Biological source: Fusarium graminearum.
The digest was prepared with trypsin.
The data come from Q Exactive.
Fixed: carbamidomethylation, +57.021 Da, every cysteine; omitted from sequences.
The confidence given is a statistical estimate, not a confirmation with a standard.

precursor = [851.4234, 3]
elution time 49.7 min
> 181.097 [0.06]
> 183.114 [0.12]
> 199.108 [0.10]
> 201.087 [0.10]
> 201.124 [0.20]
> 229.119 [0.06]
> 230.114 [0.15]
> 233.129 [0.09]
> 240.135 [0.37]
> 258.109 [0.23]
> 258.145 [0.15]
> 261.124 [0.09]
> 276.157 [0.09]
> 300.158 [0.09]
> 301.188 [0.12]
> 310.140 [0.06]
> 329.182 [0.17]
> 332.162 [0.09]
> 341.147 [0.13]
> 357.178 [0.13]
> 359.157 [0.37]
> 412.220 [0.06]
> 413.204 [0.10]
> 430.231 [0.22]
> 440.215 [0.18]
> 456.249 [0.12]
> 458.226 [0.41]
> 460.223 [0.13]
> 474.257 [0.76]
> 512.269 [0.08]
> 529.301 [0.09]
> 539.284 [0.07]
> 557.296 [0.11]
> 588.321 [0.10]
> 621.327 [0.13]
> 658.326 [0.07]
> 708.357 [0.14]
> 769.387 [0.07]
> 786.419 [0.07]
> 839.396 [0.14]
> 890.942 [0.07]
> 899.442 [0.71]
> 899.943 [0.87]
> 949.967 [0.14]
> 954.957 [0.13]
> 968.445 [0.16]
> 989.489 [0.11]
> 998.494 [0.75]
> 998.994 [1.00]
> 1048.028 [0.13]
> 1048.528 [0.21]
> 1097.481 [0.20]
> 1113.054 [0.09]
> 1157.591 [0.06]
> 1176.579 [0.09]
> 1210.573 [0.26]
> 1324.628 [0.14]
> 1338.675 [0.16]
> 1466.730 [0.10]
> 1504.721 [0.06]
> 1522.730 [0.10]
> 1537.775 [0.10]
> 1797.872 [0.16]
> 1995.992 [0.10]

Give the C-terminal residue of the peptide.
Lysine, K.

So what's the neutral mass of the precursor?
2551.248 Da, where the mass equals 3 times (m/z − 1.00728).

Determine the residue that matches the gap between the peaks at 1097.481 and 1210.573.
A residue mass of 113.084, that of leucine or isoleucine (L/I), matches the observed gap of 113.092.

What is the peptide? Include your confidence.
VTGAEVPTPYAQKLEEMSFPTEK (confident)

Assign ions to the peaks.
181.097	internal PT-H2O
183.114	b2-H2O
199.108	internal PT
201.087	internal AE
201.124	b2
229.119	y4-NH3++
230.114	internal TGA
233.129	internal PY-CO
240.135	b3-H2O
258.109	internal GAE
258.145	b3
261.124	internal PY
276.157	y2
300.158	internal AEV
301.188	a4
329.182	b4
332.162	internal PYA
357.178	internal GAEV
359.157	internal TGAE
430.231	a5
440.215	b5-H2O
456.249	y4-H2O
458.226	b5
460.223	internal PYAQ
474.257	y4
529.301	a6
539.284	b6-H2O
557.296	b6
621.327	y5
658.326	internal PTPYAQ
708.357	y6
769.387	y13++
839.396	y7
899.442	y15++
899.943	y15++ iso1
949.967	y16++
968.445	y8
989.489	y17-H2O++
998.494	y17++
998.994	y17++ iso1
1048.028	y18++
1048.528	y18++ iso1
1097.481	y9
1176.579	y21++
1210.573	y10
1338.675	y11
1466.730	y12
1537.775	y13
1797.872	y15
1995.992	y17

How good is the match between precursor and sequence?
The m/z should be 851.4245 in theory, so the error is -1.3 ppm.

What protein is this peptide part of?
pyruvate dehydrogenase (acetyl-transferring) (FUG_LOCUS540531, A0A4U9F3K9, Gibberella zeae), residues 352 to 374; it is shared, with other genes numbering 1.